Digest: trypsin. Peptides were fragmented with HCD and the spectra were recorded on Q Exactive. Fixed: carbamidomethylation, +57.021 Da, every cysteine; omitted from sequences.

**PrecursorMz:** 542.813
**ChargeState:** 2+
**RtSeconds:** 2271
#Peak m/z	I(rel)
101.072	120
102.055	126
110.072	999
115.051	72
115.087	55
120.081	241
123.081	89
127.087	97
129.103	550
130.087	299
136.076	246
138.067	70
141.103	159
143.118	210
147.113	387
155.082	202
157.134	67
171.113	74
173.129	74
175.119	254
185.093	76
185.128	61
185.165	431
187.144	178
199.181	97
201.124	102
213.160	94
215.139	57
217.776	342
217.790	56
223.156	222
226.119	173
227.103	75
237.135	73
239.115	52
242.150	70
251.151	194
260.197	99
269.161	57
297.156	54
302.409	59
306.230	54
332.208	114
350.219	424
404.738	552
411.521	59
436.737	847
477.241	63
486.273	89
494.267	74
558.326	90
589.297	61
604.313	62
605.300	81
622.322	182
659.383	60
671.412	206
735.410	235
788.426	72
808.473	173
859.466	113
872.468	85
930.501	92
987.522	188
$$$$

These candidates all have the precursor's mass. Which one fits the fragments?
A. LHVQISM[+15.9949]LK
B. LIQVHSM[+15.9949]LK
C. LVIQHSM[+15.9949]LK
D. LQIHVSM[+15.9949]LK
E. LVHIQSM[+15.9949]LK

E
Matching the b and y ions to the spectrum gives 7 for A, 4 for B, 7 for C, 5 for D and 10 for E.

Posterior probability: 99%
Annotated peaks: imm Q at 101.072, imm H at 110.072, y1-H2O at 129.103, y1-NH3 at 130.087, y1 at 147.113, a2 at 185.165, b2 at 213.160, int(HI-CO) at 223.156, int(VH) at 237.135, int(IQ) at 242.150, int(HI) at 251.151, y2 at 260.197, b3-H2O at 332.208, b3 at 350.219, y7-CH4SO++ at 404.738, y7++ at 436.737, y4-NH3 at 477.241, y8++ at 486.273, y4 at 494.267, y5-CH4SO at 558.326, y5-H2O at 604.313, y5-NH3 at 605.300, y5 at 622.322, y6-CH4SO at 671.412, y6 at 735.410, y7-CH4SO at 808.473, y7 at 872.468